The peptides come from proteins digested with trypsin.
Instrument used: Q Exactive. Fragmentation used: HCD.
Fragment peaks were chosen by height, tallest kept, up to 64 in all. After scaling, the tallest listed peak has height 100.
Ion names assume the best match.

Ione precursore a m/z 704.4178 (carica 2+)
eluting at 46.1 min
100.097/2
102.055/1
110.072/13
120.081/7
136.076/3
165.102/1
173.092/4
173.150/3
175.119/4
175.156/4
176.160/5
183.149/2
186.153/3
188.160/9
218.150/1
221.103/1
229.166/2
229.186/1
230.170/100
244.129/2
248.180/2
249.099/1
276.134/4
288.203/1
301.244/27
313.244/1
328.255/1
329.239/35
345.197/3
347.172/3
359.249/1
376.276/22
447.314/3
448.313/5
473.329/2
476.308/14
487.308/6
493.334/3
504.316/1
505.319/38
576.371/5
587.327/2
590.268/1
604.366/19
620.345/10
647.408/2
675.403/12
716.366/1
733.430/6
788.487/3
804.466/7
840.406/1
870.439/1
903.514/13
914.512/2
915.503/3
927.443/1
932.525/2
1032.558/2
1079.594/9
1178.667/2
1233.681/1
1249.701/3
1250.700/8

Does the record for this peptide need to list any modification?
The answer is yes: a TMT 6/10/11-plex tag on the N-terminus and a TMT 6/10/11-plex tag on K8.

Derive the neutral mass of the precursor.
1406.821 Da, from (m/z − 1.00728) × 2.

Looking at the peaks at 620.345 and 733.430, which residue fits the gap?
The step is 113.085; leucine or isoleucine (L/I) has residue mass 113.084 and matches it.

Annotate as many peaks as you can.
y1 +K[TMT6plex] 376.276, y2 +E 505.319, y3 +D 620.345, y4 +L 733.430, y5 +A 804.466, y6 +Q 932.525, y7 +F 1079.594, b1 +[TMT6plex]-V 329.239, b2 +F 476.308, b3 +Q 604.366, b4 +A 675.403, b5 +L 788.487, b6 +D 903.514, b7 +E 1032.558, y1-NH3 359.249, y2-H2O 487.308, y6-H2O 914.512, y6-NH3 915.503, a1 301.244, a2 448.313, a3 576.371, a4 647.408, FQ internal 276.134, FQA internal 347.172, imm. E 102.055, imm. F 120.081, cleaved tag 230.170

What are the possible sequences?
[TMT6plex]-VFQALDEK[TMT6plex] (confidence 0.99)

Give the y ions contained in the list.
y1, y2, y3, y4, y5, y6 and y7.

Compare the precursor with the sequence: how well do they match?
Expected m/z 704.4160; deviation +2.5 ppm.

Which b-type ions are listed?
b1, b2, b3, b4, b5, b6 and b7.